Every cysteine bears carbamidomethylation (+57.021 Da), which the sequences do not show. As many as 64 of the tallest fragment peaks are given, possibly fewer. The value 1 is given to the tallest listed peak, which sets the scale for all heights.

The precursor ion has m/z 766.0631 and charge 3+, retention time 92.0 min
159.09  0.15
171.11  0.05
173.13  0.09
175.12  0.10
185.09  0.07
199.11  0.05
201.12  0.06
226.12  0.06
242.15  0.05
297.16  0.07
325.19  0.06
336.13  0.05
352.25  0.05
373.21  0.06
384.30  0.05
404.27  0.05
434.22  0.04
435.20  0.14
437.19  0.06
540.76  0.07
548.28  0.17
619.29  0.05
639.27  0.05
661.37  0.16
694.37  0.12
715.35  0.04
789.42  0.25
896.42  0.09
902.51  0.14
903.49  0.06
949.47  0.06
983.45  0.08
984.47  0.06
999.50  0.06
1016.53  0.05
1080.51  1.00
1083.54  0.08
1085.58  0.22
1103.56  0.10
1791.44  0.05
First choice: [Delta:H(2)C(2)]-DGHVILQLNSIPSSDFLCVR
Posterior probability: 85%
PTMs: an acetaldehyde adduct on the N-terminus; Explained intensity: 71%; Bonds covered: 13 of 19; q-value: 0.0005; Species: Homo sapiens; Precursor neutral mass: 2295.167 Da; Residues whose order the peaks leave open: D1-H3, N9-S10, S14-D15, F16-L17, C18-V19
Fragment annotation: internal SI-CO 173.13, y1 175.12, internal PS 185.09, internal SI 201.12, internal LQ 242.15, b3 336.13, y3 434.22, b4 435.20, y9++ 540.76, b5 548.28, b6 661.37, y5 694.37, b7 789.42, y7 896.42, b8 902.51, y8 983.45, y9 1080.51, b10-H2O 1085.58, b10 1103.56

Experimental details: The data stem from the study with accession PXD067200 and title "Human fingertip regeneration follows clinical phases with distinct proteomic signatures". Source organism: Homo sapiens. Sample details: material: wound fluid; clinical group: fingertip amputation wound; treatment: silicone finger cap. Digestion of the proteins employed trypsin. Acquisition instrument: Q Exactive HF.